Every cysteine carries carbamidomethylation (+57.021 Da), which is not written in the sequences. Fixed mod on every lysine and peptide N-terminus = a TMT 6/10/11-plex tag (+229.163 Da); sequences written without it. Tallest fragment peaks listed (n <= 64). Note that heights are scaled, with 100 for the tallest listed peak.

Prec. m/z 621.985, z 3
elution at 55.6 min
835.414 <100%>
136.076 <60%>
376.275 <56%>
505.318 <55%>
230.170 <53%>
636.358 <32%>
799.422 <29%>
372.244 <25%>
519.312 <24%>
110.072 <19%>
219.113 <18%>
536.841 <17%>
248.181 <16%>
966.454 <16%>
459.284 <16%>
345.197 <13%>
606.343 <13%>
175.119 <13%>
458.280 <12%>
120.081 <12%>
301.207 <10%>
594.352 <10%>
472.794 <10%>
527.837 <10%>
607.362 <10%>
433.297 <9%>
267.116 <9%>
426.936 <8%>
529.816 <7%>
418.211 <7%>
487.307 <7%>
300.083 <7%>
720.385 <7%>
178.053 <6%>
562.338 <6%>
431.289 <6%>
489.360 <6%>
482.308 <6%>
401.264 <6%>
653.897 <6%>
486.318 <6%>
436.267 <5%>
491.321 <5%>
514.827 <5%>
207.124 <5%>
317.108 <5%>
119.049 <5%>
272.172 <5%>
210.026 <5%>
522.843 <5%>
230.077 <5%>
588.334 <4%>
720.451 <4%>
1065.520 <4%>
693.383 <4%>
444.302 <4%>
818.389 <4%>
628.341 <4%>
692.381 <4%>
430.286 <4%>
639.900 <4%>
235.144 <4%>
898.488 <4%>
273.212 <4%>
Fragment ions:
- 120.081: imm F
- 136.076: imm Y
- 219.113: AF internal
- 230.077: ND internal
- 230.170: whole tag
- 273.212: a1
- 301.207: b1
- 317.108: SND internal
- 372.244: b2
- 376.275: y1
- 487.307: y2-18
- 491.321: a3
- 505.318: y2
- 519.312: b3
- 588.334: b4-18
- 606.343: b4
- 636.358: y3
- 720.385: b5
- 799.422: y4
- 818.389: b6-17
- 835.414: b6
- 898.488: y5
- 966.454: b7
- 1065.520: b8
Ranking:
* AAFSNDMVYMEK (99%)
Formula: C77[13C]8H132N16[15N]2O24S2; Theoretical neutral mass: 1862.9312 Da; Intensity explained: 64%; Cleavages seen: 11 of 11; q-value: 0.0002; Observed mass: 1862.933 Da; Stretches of unproven order: none

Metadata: Proteins were subjected to digestion with trypsin.